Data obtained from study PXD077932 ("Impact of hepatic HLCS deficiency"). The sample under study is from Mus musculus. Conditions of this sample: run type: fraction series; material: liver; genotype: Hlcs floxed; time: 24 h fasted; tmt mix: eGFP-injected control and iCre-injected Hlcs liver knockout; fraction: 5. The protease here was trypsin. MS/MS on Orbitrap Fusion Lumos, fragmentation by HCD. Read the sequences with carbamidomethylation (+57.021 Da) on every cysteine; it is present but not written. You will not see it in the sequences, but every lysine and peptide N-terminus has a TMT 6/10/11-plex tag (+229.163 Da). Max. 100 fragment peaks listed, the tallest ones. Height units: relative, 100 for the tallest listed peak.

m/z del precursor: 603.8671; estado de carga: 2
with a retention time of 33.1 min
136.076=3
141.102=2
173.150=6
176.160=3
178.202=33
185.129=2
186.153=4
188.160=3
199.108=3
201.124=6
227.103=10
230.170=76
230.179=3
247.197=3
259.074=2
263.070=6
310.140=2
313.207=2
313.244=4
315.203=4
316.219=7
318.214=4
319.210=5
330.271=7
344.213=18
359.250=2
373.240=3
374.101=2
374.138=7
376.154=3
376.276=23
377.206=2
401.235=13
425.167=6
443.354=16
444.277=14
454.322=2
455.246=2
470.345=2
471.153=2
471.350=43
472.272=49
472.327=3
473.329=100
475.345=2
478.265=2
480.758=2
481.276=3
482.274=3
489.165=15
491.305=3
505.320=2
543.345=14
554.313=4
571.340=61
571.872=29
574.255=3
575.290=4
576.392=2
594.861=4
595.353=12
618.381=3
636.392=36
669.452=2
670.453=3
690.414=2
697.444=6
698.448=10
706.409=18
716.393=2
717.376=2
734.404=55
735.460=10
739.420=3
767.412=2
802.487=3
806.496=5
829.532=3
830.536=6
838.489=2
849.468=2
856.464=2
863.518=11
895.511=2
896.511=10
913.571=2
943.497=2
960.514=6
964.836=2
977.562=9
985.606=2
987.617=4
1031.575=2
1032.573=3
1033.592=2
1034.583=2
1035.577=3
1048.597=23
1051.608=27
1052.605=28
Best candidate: NGAVYPK
Reliability: 99%
Mass error: +1.9 ppm | Bond coverage: 6 of 6 | From protein: Galactose mutarotase (Galm, Q8K157) | Position in protein: 294-300 | Observed mass: 1205.720 Da
Ion assignments:
473.329,y2
230.170,cleaved tag
571.340,b4
734.404,b5
472.272,b3
636.392,y3
376.276,y1
706.409,a5
344.213,b1
543.345,a4
444.277,a3
401.235,b2
595.353,precursor-NH3++
863.518,y6
735.460,y4
316.219,a1
806.496,y5
554.313,b4-NH3
594.861,precursor-H2O++
618.381,y3-H2O
136.076,Imm-Y
373.240,a2
717.376,b5-NH3
716.393,b5-H2O
359.250,y1-NH3
455.246,b3-NH3